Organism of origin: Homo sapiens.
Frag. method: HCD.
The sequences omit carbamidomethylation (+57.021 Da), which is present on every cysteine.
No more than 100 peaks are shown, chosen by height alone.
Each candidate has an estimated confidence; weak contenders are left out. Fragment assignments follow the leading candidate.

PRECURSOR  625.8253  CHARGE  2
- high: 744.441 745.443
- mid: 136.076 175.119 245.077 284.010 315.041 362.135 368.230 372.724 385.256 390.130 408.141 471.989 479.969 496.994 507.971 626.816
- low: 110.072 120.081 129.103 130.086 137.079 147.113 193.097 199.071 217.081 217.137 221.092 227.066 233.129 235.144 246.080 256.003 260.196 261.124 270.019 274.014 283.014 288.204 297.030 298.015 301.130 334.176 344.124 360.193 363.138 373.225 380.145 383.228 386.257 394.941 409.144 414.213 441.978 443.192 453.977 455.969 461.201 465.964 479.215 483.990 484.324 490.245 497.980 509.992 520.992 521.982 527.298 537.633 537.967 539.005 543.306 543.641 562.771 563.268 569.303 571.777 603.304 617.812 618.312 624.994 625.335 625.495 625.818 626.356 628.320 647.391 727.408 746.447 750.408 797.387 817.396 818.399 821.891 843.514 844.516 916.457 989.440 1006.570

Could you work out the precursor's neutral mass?
(m/z − 1.00728) × 2 = 1249.636 Da.

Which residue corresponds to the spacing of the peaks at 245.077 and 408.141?
Taking the difference yields 163.064, in agreement with tyrosine (Y), residue mass 163.063.

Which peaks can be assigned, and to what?
y1 +R 175.12; y2 +L 288.20; y3 +P 385.26; y4 +V 484.32; y5 +Y 647.39; y6 +P 744.44; y6^2+ 372.72; y7 +V 843.51; y8 +Y 1006.57; b2 +ED 245.08; b3 +Y 408.14; y3-NH3 368.23; y6-NH3 727.41; b2-H2O 227.07; b3-H2O 390.13; a2 217.08; a3 380.15; internal PY-CO 233.13; internal PY 261.12; internal YVP 360.19; imm. Y 136.08; imm. Y iso1 137.08; b2 iso1 246.08; y6^2+ iso1 373.23; y3 iso1 386.26; b3 iso1 409.14; y6 iso1 745.44; y6 iso2 746.45; y7 iso1 844.52

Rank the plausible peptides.
1. EDYVPYVPLR (almost certain, 99%)

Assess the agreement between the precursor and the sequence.
The m/z should be 625.8244 in theory, so the error is +1.4 ppm.

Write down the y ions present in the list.
y1, y2, y3, y4, y5, y6, y7 and y8.

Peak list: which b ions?
b2 and b3.